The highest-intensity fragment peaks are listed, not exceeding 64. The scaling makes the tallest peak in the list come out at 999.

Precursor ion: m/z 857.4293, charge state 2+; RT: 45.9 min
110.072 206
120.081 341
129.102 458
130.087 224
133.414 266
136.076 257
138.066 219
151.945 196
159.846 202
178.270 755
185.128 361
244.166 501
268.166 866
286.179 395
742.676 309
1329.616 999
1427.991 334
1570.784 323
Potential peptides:
* KFTTVNPEFYNEPK, 60%
Precursor neutral mass: 1712.844 Da
Fragment annotation:
m/z 244.166: y2
m/z 129.102: y1-18
m/z 130.087: y1-17
m/z 120.081: F immonium
m/z 136.076: Y immonium

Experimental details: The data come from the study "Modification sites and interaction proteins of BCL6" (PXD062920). The sample was obtained from Homo sapiens. Proteins were proteolysed with trypsin. The instrument in this experiment was Orbitrap Fusion Lumos; ions were fragmented by HCD.